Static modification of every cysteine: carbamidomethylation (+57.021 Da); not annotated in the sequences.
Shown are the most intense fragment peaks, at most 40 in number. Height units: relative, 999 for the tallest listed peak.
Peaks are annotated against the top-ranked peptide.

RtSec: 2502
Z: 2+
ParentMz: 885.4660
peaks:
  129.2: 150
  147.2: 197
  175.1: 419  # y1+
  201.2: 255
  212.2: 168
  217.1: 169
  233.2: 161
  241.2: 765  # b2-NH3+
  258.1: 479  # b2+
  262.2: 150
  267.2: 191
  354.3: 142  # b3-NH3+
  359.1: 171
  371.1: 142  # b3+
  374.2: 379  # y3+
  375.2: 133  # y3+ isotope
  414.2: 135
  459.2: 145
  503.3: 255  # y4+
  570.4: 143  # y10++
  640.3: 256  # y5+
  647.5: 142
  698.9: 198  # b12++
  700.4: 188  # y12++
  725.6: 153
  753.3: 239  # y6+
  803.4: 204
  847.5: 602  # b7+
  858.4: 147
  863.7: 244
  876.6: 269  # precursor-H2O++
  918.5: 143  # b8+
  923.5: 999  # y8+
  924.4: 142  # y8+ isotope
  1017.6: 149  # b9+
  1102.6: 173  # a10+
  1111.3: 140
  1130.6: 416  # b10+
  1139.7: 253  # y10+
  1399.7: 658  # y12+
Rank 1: TRLPYTDAVLHEAQR, almost certain
Mods: none | Formula: C77H124N24O24 | Mass error: -2.6 ppm | Taxon: Homo sapiens | Precursor neutral mass: 1768.917 Da | Order not shown by the fragments: T1-R2, P4-Y5, T6-D7, A13-Q14

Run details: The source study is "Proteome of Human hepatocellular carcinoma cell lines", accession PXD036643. Species sampled: Homo sapiens. Sample conditions: run type: fraction series; strain: HCCLM3; material: cultured cells; health: hepatocellular carcinoma; medium: DMEM with 10% fetal bovine serum; extract: whole-cell lysate tryptic peptides, high-pH reversed-phase fractionated; fraction: 4. Proteolysis: trypsin. Acquisition: HCD on Q Exactive HF. Low-resolution MS/MS; allow 0.5 m/z on fragment masses.